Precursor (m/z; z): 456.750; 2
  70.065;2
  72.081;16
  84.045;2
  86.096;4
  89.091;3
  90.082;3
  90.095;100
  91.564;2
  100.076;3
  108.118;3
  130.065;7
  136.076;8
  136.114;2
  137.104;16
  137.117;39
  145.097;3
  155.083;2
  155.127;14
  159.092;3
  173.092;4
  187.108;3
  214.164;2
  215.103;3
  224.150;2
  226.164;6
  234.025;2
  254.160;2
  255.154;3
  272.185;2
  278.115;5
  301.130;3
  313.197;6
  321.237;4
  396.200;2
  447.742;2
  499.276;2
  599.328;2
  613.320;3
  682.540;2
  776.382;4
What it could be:
1. K[Label:13C(6)15N(2)]YNWSAK[Label:13C(6)15N(2)] - firm, 99%
Modifications: a heavy SILAC label on K1 and a heavy SILAC label on K7 | Formula: C30[13C]12H61N7[15N]4O11 | Monoisotopic mass: 911.4836 Da | Backbone bonds with an ion: 6 of 6 | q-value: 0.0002 | Species: Homo sapiens | Observed mass: 911.485 Da
What each peak is:
  136.076 Imm-Y
  137.117 y1-H2O
  155.127 y1
  159.092 Imm-W
  226.164 y2
  272.185 a2
  313.197 y3
  447.742 precursor-H2O^2
  499.276 y4
  613.320 y5
  776.382 y6

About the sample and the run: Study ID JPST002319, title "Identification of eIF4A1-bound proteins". This one is from Homo sapiens. Sample details: strain: HEK293; material: cells; extract: streptavidin pulldown; silac mix: light naive cells vs heavy SBP-tagged eIF4A1-expressing cells. Protein digestion was performed with trypsin. Note that the instrument was Q Exactive.